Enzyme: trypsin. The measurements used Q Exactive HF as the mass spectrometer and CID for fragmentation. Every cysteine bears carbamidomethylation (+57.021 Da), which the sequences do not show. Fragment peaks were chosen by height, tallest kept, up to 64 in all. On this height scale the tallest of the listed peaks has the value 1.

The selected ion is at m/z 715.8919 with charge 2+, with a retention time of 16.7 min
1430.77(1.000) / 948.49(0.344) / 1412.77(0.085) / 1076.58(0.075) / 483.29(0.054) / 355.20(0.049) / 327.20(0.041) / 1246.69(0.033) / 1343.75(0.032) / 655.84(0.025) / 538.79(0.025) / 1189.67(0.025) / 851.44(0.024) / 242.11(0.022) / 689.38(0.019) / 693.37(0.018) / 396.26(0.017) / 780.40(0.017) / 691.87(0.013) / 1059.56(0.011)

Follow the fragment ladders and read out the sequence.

The precursor's neutral mass is 1429.769 Da, given m/z 715.8919 and charge 2+.

Reading the y ions from the C-terminus, with water plus a proton (19.018) as the start:
y(n) 693.37: +674.35 = a gap, not read here
y(n) 780.40: +87.03 = S
y(n) 851.44: +71.04 = A
y(n) 948.49: +97.05 = P
y(n) 1076.58: +128.09 = K
y(n) 1189.67: +113.09 = L/I
y(n) 1246.69: +57.02 = G
y(n) 1343.75: +97.06 = P
Spacing between the final y ion and MH+: 87.03 = S

b series, read from the N-terminus, starting from a proton (1.007):
b(n) 242.11: +241.10 = a gap, not read here
b(n) 355.20: +113.09 = L/I
b(n) 483.29: +128.09 = K

Reading, N- to C-terminus: SPGLKPAS[674.35] (unresolved stretches are given as masses). I and L are not distinguished.

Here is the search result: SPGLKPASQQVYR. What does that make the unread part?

674.35 = QQVYR (calculated 674.350)
Peptide mass: 1429.768 Da (calculated).

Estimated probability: 99%
Peak annotations: 693.37 (y(5)) | 780.40 (y(6) +S) | 851.44 (y(7) +A) | 948.49 (y(8) +P) | 1076.58 (y(9) +K) | 538.79 (y(9)^2+) | 1189.67 (y(10) +L) | 1246.69 (y(11) +G) | 1343.75 (y(12) +P) | 242.11 (b(3) +SPG) | 355.20 (b(4) +L) | 483.29 (b(5) +K) | 1059.56 (y(9)-NH3) | 327.20 (a(4)) | 1430.77 (parent) | 396.26 (int PGLK)